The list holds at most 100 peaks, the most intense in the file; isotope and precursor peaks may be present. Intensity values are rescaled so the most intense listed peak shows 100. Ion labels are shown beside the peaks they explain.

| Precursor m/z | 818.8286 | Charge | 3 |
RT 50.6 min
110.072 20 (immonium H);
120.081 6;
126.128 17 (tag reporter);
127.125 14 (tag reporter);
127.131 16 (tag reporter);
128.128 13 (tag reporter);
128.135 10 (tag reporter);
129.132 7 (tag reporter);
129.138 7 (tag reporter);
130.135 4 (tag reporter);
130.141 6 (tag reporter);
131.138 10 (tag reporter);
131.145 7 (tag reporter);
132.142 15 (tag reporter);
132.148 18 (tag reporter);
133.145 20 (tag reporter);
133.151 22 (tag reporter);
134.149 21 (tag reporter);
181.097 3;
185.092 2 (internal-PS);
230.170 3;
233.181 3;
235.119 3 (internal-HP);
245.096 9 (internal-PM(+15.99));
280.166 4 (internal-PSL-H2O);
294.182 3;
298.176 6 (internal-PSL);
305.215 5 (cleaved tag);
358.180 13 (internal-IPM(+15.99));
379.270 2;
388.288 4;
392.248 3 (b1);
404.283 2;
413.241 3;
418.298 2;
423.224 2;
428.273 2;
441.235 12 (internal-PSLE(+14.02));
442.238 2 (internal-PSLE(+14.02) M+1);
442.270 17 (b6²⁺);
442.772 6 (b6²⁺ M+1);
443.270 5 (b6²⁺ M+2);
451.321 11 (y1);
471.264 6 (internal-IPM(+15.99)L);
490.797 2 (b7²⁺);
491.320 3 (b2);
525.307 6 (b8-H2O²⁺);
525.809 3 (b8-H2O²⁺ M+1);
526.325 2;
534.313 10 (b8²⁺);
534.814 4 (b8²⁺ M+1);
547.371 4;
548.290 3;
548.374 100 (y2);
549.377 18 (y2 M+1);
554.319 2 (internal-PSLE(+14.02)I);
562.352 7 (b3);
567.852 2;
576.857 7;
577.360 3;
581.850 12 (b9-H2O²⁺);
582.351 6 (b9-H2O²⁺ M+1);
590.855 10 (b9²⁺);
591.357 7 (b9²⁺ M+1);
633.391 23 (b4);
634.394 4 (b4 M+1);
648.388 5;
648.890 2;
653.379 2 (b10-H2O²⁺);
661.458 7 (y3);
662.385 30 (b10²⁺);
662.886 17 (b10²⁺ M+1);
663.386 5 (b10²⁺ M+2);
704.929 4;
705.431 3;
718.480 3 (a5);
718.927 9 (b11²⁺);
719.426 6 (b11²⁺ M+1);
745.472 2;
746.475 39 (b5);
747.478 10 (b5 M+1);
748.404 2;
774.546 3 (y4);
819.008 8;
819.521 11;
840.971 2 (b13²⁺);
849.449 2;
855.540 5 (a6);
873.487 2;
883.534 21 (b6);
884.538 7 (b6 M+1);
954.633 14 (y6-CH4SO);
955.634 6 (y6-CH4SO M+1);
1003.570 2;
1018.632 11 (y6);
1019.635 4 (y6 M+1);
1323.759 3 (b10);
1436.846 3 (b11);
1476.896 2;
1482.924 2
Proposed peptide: (+304.21)-SVAAIHPSLE(+14.02)IPM(+15.99)LIPK(+304.21) (highly likely)
Monoisotopic mass: 2453.4577 Da
Explained intensity: 88%
Cleavages seen: 15 of 16
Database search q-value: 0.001
Source protein: Phosphoribosyl pyrophosphate synthase-associated protein 2 (PRPSAP2, O60256)
Organism: Homo sapiens
Neutral mass: 2453.464 Da
Order not fixed by the main ion series: P12-M13

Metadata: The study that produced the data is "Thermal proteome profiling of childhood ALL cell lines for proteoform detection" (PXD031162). Sampled organism(s): Homo sapiens. Sample details: material: cells; health: childhood B cell precursor acute lymphoblastic leukemia; extract: soluble protein after heat treatment; fraction: 56. The digest was prepared with trypsin. Fragmentation: HCD; instrument: Q Exactive HF.